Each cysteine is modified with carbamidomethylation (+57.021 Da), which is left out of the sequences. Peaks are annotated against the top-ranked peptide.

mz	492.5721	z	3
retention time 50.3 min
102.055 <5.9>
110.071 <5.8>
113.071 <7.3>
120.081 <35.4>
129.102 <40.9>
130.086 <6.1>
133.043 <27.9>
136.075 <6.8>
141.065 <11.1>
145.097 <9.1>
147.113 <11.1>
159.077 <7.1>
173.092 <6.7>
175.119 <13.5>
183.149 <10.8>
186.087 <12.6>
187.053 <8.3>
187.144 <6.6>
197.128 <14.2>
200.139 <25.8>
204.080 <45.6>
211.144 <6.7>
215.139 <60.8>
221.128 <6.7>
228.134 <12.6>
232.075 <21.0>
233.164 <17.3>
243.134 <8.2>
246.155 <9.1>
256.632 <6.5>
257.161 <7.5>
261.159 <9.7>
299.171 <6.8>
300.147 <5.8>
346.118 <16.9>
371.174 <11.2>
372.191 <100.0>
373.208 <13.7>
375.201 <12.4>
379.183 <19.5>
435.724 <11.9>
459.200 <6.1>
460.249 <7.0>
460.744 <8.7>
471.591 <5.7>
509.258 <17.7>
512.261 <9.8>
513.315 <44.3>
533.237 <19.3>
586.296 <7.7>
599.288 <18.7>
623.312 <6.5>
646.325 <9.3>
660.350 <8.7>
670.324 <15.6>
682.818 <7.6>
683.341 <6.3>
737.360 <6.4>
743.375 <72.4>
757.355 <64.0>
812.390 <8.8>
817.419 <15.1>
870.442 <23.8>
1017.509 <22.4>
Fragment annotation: 175.119 (y1 +R) | 246.155 (y2 +A) | 375.201 (y3 +E) | 512.261 (y4 +H) | 256.632 (y4^2) | 599.288 (y5 +S) | 300.147 (y5^2) | 670.324 (y6 +A) | 757.355 (y7 +S) | 379.183 (y7^2) | 870.442 (y8 +I) | 435.724 (y8^2) | 1017.509 (y9 +F) | 509.258 (y9^2) | 232.075 (b2 +CA) | 346.118 (b3 +N) | 459.200 (b4 +I) | 133.043 (a1) | 204.080 (a2) | 299.171 (internal ANI) | 102.055 (imm E) | 110.071 (imm H) | 120.081 (imm F)
What it could be:
1. CANIFISASHEAR, 0.99
Modifications: only the fixed ones; Precursor error: -2.9 ppm; Share of listed intensity explained: 39%; Cleavages seen: 11 of 12; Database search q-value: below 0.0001
Probable second peptide in the scan: EIPICPEK, charge 2, m/z 493.25; its peaks: 147.113 (y1) | 243.134 (b2) | 373.208 (y3) | 533.237 (y4) | 646.325 (y5) | 743.375 (y6)

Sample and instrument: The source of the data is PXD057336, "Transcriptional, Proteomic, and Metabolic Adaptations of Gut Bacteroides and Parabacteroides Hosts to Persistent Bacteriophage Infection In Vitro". The peptides come from proteins digested with trypsin. These are HCD spectra acquired on Orbitrap Exploris 480.